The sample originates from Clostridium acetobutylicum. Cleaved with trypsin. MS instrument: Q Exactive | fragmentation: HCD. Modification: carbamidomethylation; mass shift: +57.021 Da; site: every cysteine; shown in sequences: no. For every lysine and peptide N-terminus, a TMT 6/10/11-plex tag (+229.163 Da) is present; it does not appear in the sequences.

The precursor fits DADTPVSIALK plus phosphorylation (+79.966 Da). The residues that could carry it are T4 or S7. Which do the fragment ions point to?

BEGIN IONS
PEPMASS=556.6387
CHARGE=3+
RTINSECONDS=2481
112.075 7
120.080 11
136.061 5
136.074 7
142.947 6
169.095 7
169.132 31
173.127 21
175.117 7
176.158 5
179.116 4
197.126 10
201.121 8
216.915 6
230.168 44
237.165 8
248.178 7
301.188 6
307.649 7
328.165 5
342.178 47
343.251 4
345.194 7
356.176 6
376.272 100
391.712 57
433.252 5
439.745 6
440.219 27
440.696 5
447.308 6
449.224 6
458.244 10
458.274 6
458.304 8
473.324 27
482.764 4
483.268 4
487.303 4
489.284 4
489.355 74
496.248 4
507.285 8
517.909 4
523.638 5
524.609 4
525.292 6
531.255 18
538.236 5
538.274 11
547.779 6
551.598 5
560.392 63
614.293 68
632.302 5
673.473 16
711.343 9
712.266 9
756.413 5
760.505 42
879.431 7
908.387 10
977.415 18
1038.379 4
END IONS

The modified residue is T4: DADT(ph)PVSIALK. T4 accounts for b4 at 712.266, y5 at 760.505 and b6 at 908.387, which S7 cannot do.

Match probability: 0.99
Identified fragments: [(376.272, "y1"), (489.355, "y2"), (560.392, "y3"), (673.473, "y4"), (760.505, "y5"), (345.194, "b1"), (531.255, "b3"), (712.266, "b4"), (908.387, "b6"), (614.293, "b4-H3PO4"), (711.343, "b5-H3PO4"), (977.415, "b7-H2O"), (169.132, "internal PV-CO"), (173.127, "internal SI-CO"), (197.126, "internal PV"), (201.121, "internal SI"), (230.168, "whole tag")]